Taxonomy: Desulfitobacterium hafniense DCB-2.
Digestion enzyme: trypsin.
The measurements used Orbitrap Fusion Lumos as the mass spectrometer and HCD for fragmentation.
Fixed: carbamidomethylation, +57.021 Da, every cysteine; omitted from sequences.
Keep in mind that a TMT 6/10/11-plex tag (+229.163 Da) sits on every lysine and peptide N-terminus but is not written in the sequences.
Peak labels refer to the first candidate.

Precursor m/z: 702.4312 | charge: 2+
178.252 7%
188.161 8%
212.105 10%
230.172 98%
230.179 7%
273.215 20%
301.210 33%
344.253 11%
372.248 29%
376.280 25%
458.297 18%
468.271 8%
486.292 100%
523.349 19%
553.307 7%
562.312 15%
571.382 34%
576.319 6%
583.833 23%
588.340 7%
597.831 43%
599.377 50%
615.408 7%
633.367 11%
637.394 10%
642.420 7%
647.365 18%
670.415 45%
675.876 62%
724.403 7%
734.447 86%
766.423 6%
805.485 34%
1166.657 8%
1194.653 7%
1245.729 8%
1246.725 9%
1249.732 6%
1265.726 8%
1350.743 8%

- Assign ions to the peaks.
  376.280: y1
523.349: y2
637.394: y3
734.447: y4
805.485: y5
301.210: b1
372.248: b2
486.292: b3
599.377: b4
670.415: b5
273.215: a1
344.253: a2
458.297: a3
571.382: a4
642.420: a5
212.105: internal PN
230.172: whole tag

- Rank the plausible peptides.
  AANIAPNFK [confident]

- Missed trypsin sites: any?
  Zero.

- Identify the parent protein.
  DUF4317 family protein (Dhaf_2494, B8FUA8), residues 325 to 333.

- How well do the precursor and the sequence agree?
  The theoretical value, m/z 702.4242, yields a relative error of +10.0 ppm.